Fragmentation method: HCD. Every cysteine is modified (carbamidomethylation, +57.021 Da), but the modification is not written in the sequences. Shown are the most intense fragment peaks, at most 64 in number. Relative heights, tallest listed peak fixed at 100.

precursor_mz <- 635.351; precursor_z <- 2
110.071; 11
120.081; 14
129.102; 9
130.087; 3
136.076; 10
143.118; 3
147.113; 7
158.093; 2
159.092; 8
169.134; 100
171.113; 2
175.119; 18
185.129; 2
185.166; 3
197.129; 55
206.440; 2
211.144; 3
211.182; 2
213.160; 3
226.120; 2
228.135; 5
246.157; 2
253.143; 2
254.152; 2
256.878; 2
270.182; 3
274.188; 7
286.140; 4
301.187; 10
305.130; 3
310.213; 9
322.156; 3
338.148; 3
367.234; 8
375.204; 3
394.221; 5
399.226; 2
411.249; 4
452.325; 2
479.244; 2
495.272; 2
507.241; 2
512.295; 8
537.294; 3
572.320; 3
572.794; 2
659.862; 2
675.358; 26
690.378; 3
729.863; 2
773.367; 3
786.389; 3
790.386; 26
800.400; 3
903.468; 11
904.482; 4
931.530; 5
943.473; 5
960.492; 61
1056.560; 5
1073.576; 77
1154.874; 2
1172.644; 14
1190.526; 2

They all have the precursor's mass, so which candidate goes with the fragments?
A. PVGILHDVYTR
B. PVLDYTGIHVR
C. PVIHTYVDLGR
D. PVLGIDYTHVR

D, that is, PVLGIDYTHVR. Ion types: b and y; matched: 9 for A, 9 for B, 7 for C and 14 for D.

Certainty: 99%
Annotated peaks:
175.12,y1
274.19,y2
411.25,y3
512.30,y4
675.36,y5
790.39,y6
903.47,y7
960.49,y8
1073.58,y9
537.29,y9 2+
1172.64,y10
197.13,b2
310.21,b3
367.23,b4
158.09,y1-NH3
394.22,y3-NH3
495.27,y4-NH3
943.47,y8-NH3
169.13,a2
143.12,internal LG-CO
171.11,internal LG
185.17,internal VL-CO
213.16,internal VL
270.18,internal VLG
286.14,internal GID
399.23,internal LGID
110.07,Imm-H
136.08,Imm-Y